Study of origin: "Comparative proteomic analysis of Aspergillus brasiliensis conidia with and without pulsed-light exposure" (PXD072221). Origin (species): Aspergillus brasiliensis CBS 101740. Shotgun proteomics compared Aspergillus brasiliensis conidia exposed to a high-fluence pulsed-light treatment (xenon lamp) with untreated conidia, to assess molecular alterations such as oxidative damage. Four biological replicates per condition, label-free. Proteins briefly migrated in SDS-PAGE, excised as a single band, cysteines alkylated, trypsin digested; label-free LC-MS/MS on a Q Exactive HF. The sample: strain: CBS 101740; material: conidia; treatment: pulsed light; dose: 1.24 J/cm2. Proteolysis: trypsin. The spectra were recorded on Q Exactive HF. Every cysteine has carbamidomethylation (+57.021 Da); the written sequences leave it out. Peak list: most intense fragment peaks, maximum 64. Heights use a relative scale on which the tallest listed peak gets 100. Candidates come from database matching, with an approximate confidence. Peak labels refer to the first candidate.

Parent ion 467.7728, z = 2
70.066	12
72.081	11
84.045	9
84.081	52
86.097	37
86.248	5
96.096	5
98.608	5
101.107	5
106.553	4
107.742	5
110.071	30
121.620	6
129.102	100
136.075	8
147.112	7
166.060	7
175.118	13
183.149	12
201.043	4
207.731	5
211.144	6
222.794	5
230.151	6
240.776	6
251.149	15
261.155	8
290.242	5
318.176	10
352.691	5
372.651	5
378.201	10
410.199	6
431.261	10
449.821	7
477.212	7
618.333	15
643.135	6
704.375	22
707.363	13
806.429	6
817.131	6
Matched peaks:
147.112: y1
261.155: y2
318.176: y3
431.261: y4
707.363: y6
806.429: y7
129.102: y1-H2O
211.144: b2-NH3
101.107: a1
72.081: V immonium
84.045: E-H2O immonium
84.081: K-NH3 immonium
86.097: L/I immonium
Top hit: KVFEIGNK
Certainty: 99%
PTMs: none; Chemical formula: C43H71N11O12; Explained intensity: 52%; Cleavages seen: 6 of 7; Source protein: Alpha-mannosidase (ASPBRDRAFT_115517, A0A1L9UVH3); Residues: 639-646; Organism: Aspergillus brasiliensis